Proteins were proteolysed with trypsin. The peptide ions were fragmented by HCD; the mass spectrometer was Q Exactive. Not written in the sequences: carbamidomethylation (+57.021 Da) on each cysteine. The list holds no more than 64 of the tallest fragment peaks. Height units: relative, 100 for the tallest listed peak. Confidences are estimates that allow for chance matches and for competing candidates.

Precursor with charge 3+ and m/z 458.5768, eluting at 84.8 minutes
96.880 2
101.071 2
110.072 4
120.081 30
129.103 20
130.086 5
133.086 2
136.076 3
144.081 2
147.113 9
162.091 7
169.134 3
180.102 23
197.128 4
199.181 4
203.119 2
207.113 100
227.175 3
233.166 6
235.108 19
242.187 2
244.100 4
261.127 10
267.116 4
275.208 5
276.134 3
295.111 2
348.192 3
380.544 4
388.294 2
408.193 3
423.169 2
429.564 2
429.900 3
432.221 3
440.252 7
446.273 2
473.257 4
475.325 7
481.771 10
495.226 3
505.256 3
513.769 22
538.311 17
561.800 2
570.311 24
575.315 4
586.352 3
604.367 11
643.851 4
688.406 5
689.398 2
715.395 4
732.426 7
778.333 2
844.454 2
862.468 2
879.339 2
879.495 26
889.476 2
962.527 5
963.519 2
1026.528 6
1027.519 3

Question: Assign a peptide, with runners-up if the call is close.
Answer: SFIM[Oxidation]FQESLKK
Match probability: 0.99

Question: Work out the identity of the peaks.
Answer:
147.113 → y1
275.208 → y2
388.294 → y3
475.325 → y4
604.367 → y5
732.426 → y6
879.495 → y7
440.252 → y7^2
1026.528 → y8
513.769 → y8^2
570.311 → y9^2
380.544 → y9^3
643.851 → y10^2
429.564 → y10^3
235.108 → b2
348.192 → b3
495.226 → b4
129.103 → y1-H2O
130.086 → y1-NH3
586.352 → y5-H2O
715.395 → y6-NH3
862.468 → y7-NH3
962.527 → y8-CH4SO
481.771 → y8-CH4SO^2
505.256 → y8-NH3^2
538.311 → y9-CH4SO^2
561.800 → y9-NH3^2
207.113 → a2
242.187 → internal-LK
261.127 → internal-IM[Oxidation]
267.116 → internal-M[Oxidation]F-CO
276.134 → internal-FQ
295.111 → internal-M[Oxidation]F
408.193 → internal-FIM[Oxidation]
423.169 → internal-M[Oxidation]FQ
101.071 → imm Q
120.081 → imm F
429.900 → y10^3 13C